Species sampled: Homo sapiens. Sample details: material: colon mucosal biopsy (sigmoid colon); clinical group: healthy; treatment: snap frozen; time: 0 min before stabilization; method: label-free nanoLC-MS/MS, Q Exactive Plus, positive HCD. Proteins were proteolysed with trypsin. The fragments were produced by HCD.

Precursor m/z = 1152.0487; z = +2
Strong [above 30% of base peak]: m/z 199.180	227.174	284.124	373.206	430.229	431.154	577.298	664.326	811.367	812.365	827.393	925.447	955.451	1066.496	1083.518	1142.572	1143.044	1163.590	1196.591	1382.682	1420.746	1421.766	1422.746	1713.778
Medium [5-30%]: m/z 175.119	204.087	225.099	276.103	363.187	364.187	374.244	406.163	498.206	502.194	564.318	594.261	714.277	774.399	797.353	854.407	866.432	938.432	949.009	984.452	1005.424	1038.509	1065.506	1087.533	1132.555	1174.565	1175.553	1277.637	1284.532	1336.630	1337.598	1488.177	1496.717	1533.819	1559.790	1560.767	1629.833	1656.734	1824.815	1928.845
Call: LLFSQGC(cam)NWIQQYSFGPEK selected as M+1
How sure: probable, 90%
Other candidates: none in contention
Modified residues: carbamidomethylation on C7
Bonds covered: 14 of 18
From protein: Inactive ubiquitin thioesterase OTULINL (OTULINL, Q9NUU6)
Observed mass: 2302.083 Da (M+1 peak)
Residues the ladder does not order: S4-Q5, P17-K19
Fragment annotation: 199.180 -> a2, 227.174 -> b2, 284.124 -> internal GPE, 373.206 -> y3, 374.244 -> b3, 430.229 -> y4, 577.298 -> y5, 664.326 -> y6, 827.393 -> y7, 938.432 -> y8-NH3, 955.451 -> y8, 1065.506 -> y9-H2O, 1066.496 -> y9-NH3, 1083.518 -> y9, 1143.044 -> parent-NH3++, 1196.591 -> y10, 1382.682 -> y11, 1496.717 -> y12, 1656.734 -> y13, 1713.778 -> y14, 1824.815 -> y15-NH3, 1928.845 -> y16